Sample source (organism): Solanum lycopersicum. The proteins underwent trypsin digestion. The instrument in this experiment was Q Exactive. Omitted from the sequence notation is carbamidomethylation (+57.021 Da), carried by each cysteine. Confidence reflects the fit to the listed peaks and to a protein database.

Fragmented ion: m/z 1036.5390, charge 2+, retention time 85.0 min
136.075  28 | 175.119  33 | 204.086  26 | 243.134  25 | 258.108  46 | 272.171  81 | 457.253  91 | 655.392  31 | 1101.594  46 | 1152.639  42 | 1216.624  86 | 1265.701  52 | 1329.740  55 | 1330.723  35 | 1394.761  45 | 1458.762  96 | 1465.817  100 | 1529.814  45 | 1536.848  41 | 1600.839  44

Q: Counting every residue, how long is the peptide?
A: Number of residues: 20.

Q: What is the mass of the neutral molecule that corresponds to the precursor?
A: The m/z less the proton mass (1.00728), all multiplied by 2, is 2071.063 Da.

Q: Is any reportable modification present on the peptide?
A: Yes. What should be reported: oxidation on M13.

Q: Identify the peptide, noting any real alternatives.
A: AGELTAAELDSLM[+15.9949]VVVANPR
P(correct): 0.99

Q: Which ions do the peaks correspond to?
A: y1 = 175.119; y2 = 272.171; y4 = 457.253; y6 = 655.392; y10 = 1101.594; y11 = 1216.624; y12 = 1329.740; y13 = 1458.762; y14 = 1529.814; y15 = 1600.839; b3 = 258.108; y11-CH4SO = 1152.639; y13-CH4SO = 1394.761; y15-CH4SO = 1536.848; EL internal = 243.134

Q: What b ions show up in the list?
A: b3.

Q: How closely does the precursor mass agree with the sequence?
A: Using the theoretical m/z of 1036.5383, one obtains an error of +0.7 ppm.